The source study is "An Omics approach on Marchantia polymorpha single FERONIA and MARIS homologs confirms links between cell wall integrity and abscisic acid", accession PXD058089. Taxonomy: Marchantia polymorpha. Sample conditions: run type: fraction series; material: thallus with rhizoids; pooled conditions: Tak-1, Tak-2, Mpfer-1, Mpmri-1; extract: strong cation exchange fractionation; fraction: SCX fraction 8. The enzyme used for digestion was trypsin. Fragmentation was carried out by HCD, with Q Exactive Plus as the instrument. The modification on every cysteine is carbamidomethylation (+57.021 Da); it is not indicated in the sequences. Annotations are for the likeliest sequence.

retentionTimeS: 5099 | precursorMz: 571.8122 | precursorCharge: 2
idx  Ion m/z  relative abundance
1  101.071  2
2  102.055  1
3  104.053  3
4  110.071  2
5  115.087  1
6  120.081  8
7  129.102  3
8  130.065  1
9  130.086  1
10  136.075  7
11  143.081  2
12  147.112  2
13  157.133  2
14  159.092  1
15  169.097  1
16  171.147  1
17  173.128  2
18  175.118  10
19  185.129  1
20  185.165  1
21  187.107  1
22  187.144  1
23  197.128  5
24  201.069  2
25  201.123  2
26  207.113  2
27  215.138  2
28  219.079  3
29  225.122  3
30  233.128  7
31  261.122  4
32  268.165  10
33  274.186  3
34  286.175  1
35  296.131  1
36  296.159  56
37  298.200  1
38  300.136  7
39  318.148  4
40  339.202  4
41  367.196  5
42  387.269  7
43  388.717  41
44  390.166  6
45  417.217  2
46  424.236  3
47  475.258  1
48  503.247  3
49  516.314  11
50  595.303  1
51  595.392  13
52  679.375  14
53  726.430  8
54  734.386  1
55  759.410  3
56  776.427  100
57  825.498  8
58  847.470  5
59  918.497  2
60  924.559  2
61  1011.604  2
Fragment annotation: {"175.118": "y1 +R", "274.186": "y2 +V", "387.269": "y3 +L", "516.314": "y4 +E", "679.375": "y5 +Y", "776.427": "y6 +P", "388.717": "y6^2", "847.470": "y7 +A", "424.236": "y7^2", "918.497": "y8 +A", "225.122": "b2 +[-17.0265]-QI", "296.159": "b3 +A", "367.196": "b4 +A", "207.113": "b2-18", "197.128": "a2", "268.165": "a3", "339.202": "a4", "115.087": "int(AA-28)", "143.081": "int(AA)", "157.133": "int(IA-28)", "169.097": "int(AP)", "185.129": "int(IA)", "233.128": "int(PY-28)", "261.122": "int(PY)", "390.166": "int(PYE)", "503.247": "int(PYEL)", "101.071": "immonium Q", "102.055": "immonium E", "136.075": "immonium Y"}
Candidate: [-17.0265]-QIAAPYELVR, almost certain
PTMs: cyclisation to pyroglutamate on the N-terminus | Chemical formula: C53H83N13O15 | Calculated monoisotopic mass: 1141.6132 Da | Mass error: -2.9 ppm | Share of listed intensity explained: 77% | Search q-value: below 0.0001 | Measured neutral mass: 1141.610 Da | Order taken from the database: Q1-I2